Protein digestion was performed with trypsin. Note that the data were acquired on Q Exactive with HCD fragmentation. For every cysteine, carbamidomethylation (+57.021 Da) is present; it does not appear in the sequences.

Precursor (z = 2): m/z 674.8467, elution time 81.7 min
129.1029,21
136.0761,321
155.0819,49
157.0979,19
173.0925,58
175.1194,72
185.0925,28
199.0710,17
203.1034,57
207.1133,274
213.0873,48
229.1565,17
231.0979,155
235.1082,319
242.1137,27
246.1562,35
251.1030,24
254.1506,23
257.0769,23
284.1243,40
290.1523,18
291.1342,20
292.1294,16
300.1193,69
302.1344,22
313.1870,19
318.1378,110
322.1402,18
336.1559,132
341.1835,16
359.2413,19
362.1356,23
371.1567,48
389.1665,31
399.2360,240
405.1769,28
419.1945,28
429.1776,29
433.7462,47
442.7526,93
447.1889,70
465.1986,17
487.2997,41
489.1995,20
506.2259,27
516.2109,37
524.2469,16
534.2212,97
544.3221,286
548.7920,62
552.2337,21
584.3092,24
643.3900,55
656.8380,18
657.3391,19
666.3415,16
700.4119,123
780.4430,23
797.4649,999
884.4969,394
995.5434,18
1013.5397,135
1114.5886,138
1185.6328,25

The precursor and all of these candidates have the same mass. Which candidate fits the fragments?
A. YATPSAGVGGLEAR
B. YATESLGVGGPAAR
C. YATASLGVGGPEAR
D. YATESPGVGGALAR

YATESPGVGGALAR, option D.

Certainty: 99%
Assigned peaks:
175.1194 → y1
246.1562 → y2
359.2413 → y3
487.2997 → y5
544.3221 → y6
643.3900 → y7
700.4119 → y8
797.4649 → y9
399.2360 → y9^2
884.4969 → y10
442.7526 → y10^2
1013.5397 → y11
1114.5886 → y12
1185.6328 → y13
235.1082 → b2
336.1559 → b3
465.1986 → b4
552.2337 → b5
780.4430 → y9-17
433.7462 → y10-18^2
548.7920 → y12-18^2
584.3092 → y13-18^2
447.1889 → b4-18
534.2212 → b5-18
207.1133 → a2
666.3415 → precursor-17^2
129.1029 → internal GV-28
155.0819 → internal PG
157.0979 → internal GV
173.0925 → internal AT
185.0925 → internal SP
203.1034 → internal TE-28
213.0873 → internal TE-18
231.0979 → internal TE
242.1137 → internal SPG
254.1506 → internal PGV
284.1243 → internal ATE-18
302.1344 → internal ATE
313.1870 → internal GALA
341.1835 → internal SPGV
371.1567 → internal ESPG
389.1665 → internal ATES
136.0761 → Y immonium